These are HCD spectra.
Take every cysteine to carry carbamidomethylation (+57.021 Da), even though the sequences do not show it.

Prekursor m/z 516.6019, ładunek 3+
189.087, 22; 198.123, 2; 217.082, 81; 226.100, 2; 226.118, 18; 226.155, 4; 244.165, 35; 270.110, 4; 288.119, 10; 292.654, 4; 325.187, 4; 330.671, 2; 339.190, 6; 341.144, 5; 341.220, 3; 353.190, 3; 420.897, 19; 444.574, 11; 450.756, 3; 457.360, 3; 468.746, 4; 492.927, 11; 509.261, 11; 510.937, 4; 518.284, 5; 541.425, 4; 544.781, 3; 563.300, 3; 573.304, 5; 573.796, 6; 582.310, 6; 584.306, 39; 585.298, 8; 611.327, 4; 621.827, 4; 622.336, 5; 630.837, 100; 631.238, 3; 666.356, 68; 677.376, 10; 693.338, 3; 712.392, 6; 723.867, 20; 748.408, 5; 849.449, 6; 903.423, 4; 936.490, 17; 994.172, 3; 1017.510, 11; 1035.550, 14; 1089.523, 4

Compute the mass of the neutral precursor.
1546.784 Da, the result of (m/z minus 1.00728) times 3.

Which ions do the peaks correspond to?
| m/z | ion |
|---|---|
| 244.17 | y2 |
| 584.31 | y6 |
| 292.65 | y6^2+ |
| 712.39 | y7 |
| 849.45 | y8 |
| 936.49 | y9 |
| 468.75 | y9^2+ |
| 1035.55 | y10 |
| 518.28 | y10^2+ |
| 582.31 | y11^2+ |
| 630.84 | y12^2+ |
| 420.90 | y12^3+ |
| 666.36 | y13^2+ |
| 444.57 | y13^3+ |
| 723.87 | y14^2+ |
| 217.08 | b2 |
| 288.12 | b3 |
| 226.16 | y2-H2O |
| 573.30 | y11-H2O^2+ |
| 573.80 | y11-NH3^2+ |
| 621.83 | y12-H2O^2+ |
| 270.11 | b3-H2O |
| 189.09 | a2 |
| 198.12 | int(PQ-CO) |
| 226.12 | int(PQ) |
| 325.19 | int(PQV) |
| 341.14 | int(PGGE) |
| 353.19 | int(SHK) |

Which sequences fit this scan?
TDAPQVSHKPGGEPK (99%)